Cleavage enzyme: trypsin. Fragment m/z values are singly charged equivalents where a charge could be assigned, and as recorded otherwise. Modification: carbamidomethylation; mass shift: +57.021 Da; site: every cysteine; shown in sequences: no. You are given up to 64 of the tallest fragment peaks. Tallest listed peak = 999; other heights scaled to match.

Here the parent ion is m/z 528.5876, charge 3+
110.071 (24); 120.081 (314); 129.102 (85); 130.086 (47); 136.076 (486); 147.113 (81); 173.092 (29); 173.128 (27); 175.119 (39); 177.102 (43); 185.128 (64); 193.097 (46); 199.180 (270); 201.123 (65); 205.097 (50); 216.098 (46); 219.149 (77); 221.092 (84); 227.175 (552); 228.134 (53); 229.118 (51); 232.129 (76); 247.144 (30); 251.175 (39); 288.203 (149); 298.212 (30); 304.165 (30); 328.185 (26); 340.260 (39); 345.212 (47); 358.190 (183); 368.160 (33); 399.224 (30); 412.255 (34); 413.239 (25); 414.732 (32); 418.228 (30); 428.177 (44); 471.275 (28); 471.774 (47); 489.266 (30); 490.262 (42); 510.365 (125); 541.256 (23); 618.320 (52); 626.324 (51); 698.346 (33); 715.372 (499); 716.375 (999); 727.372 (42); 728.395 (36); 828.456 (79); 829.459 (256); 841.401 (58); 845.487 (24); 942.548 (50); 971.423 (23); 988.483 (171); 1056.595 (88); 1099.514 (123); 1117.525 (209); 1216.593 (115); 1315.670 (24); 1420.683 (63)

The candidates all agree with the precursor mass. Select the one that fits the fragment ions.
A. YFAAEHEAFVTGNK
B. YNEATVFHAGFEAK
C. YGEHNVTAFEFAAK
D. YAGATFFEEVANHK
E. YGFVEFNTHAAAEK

Best fit: E
Compare the matched b and y ions: 2 for A, 2 for B, 3 for C, 2 for D and 11 for E.

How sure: secure, 99%
Assigned peaks: [(110.071, "imm H"), (120.081, "imm F"), (129.102, "y1-H2O"), (130.086, "y1-NH3"), (136.076, "imm Y"), (147.113, "y1"), (193.097, "a2"), (221.092, "b2"), (304.165, "GFV internal"), (368.160, "b3"), (418.228, "y4"), (489.266, "y5"), (626.324, "y6"), (727.372, "y7"), (988.483, "y9"), (1099.514, "y10-H2O"), (1117.525, "y10"), (1216.593, "y11"), (1420.683, "y13")]